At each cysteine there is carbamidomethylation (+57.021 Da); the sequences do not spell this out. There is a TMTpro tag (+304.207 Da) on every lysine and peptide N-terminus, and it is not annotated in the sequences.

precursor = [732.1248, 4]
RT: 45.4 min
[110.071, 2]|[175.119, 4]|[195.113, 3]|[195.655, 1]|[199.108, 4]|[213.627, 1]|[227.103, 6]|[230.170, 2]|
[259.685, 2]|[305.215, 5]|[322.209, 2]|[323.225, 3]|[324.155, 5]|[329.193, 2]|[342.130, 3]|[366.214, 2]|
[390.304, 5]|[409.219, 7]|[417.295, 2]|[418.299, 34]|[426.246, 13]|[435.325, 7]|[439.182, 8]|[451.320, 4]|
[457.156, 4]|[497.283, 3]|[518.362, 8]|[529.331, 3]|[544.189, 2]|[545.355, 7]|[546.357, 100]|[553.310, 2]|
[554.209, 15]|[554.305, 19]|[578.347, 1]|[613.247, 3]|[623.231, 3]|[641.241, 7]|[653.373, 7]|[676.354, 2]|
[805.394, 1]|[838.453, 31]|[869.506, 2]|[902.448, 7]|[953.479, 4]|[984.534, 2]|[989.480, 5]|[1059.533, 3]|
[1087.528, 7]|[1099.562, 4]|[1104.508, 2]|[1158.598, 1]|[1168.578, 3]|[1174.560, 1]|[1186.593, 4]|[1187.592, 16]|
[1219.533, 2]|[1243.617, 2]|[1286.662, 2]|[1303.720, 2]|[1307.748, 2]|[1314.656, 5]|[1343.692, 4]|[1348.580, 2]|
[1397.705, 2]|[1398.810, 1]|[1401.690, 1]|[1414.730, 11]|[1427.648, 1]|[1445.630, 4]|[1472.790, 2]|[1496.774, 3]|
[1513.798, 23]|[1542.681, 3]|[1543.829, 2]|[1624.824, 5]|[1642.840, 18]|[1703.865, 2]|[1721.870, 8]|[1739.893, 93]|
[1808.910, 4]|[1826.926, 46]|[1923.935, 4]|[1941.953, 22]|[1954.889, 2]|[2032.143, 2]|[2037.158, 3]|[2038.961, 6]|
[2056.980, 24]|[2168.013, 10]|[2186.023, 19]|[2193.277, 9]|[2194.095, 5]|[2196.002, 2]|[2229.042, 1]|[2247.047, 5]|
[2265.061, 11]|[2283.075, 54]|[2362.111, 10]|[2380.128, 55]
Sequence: LQPPEDDSPEVARPHN[Deamidated]GQVGAPPGR (99%)
Formula: C119[13C]7H198N36[15N]2O42; Mass error: -0.0 ppm; Intensity explained: 86%; Bonds covered: 21 of 24; Source protein: Protein phosphatase 1 regulatory subunit 16A (Ppp1r16a, A6HSC4); Protein positions: 397-421; Stretches of unproven order: P14-H15, G17-Q18, P23-G24
Labelled peaks:
| m/z | ion |
|---|---|
| 110.071 | immonium H |
| 175.119 | y(1) |
| 195.113 | int. PP |
| 199.108 | int. PE-CO |
| 213.627 | y(4) 2+ |
| 227.103 | int. PE |
| 305.215 | cleaved tag |
| 324.155 | int. PPE |
| 329.193 | y(3) |
| 342.130 | int. PED |
| 390.304 | a(1) |
| 409.219 | y(4)-NH3 |
| 418.299 | b(1) |
| 426.246 | y(4) |
| 439.182 | int. PPED |
| 457.156 | int. PEDD |
| 497.283 | y(5) |
| 518.362 | a(2) |
| 529.331 | b(2)-NH3 |
| 544.189 | int. PEDDS |
| 546.357 | b(2) |
| 553.310 | int. PEVAR |
| 554.209 | int. PPEDD |
| 554.305 | y(6) |
| 641.241 | int. PPEDDS |
| 653.373 | y(7) |
| 838.453 | y(9) |
| 869.506 | b(5) |
| 953.479 | y(10) |
| 984.534 | b(6) |
| 1099.562 | b(7) |
| 1158.598 | a(8) |
| 1168.578 | b(8)-H2O |
| 1186.593 | b(8) |
| 1187.592 | y(12) |
| 1343.692 | y(13) |
| 1397.705 | y(14)-NH3 |
| 1414.730 | y(14) |
| 1496.774 | y(15)-NH3 |
| 1513.798 | y(15) |
| 1624.824 | y(16)-H2O |
| 1642.840 | y(16) |
| 1721.870 | b(13)-NH3 |
| 1739.893 | y(17) |
| 1808.910 | y(18)-H2O |
| 1826.926 | y(18) |
| 1923.935 | y(19)-H2O |
| 1941.953 | y(19) |
| 2038.961 | y(20)-H2O |
| 2056.980 | y(20) |
| 2168.013 | y(21)-H2O |
| 2186.023 | y(21) |
| 2265.061 | y(22)-H2O |
| 2283.075 | y(22) |
| 2362.111 | y(23)-H2O |
| 2380.128 | y(23) |

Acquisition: Organism(s): Rattus norvegicus. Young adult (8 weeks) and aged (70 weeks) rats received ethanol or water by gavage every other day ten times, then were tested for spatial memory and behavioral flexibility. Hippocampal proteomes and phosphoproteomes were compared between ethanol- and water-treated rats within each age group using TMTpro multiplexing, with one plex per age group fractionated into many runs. Sample conditions: material: hippocampus; time: young adult (8 weeks old at start); tmt mix: ethanol gavage and water gavage rats; fraction: 11. The proteins had been digested by trypsin. Instrument | Q Exactive HF.